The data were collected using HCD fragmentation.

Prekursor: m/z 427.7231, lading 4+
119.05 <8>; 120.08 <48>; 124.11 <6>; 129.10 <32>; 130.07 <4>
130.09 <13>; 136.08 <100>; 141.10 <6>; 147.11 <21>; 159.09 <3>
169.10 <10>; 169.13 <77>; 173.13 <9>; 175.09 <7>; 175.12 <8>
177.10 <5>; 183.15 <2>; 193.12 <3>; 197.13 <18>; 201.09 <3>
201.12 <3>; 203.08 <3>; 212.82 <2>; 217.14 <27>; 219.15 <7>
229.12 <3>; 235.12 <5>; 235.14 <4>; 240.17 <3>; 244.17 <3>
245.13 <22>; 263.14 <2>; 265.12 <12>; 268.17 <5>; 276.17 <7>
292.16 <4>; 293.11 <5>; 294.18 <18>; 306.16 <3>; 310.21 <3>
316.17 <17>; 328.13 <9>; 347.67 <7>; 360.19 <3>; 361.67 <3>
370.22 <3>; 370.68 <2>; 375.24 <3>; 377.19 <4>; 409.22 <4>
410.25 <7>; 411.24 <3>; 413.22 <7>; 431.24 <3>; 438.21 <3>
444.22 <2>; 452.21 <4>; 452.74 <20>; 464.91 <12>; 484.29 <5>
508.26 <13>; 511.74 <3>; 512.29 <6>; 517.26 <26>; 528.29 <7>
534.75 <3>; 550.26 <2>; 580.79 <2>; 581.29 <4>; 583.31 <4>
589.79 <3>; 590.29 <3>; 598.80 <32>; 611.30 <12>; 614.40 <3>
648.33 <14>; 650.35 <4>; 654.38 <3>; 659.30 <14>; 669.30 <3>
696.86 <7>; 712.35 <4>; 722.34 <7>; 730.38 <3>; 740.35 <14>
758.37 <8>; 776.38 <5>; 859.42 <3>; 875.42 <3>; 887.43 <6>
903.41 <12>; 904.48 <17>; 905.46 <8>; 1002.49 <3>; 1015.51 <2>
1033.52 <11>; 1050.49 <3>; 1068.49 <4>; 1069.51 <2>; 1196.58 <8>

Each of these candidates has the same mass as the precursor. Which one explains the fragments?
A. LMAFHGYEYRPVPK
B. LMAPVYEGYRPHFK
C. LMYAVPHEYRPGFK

B.

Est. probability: 99%
Peak assignments: 147.11 y1 +K, 294.18 y2 +F, 431.24 y3 +H, 528.29 y4 +P, 904.48 y7 +GYR, 452.74 y7++, 1033.52 y8 +E, 517.26 y8++, 1196.58 y9 +Y, 598.80 y9++, 648.33 y10++ +V, 696.86 y11++ +P, 464.91 y11+++, 245.13 b2 +LM, 316.17 b3 +A, 413.22 b4 +P, 512.29 b5 +V, 129.10 y1-H2O, 130.09 y1-NH3, 276.17 y2-H2O, 1015.51 y8-H2O, 508.26 y8-H2O++, 589.79 y9-H2O++, 590.29 y9-NH3++, 217.14 a2, 484.29 a5, 141.10 AP-CO internal, 169.10 AP internal, 169.13 PV-CO internal, 175.09 MA-CO internal, 197.13 PV internal, 203.08 MA internal, 235.12 PH internal, 235.14 VY-CO internal, 263.14 VY internal, 265.12 YE-CO internal, 268.17 APV internal, 293.11 YE internal, 360.19 PVY internal, 377.19 GYR internal, 120.08 Imm-F, 136.08 Imm-Y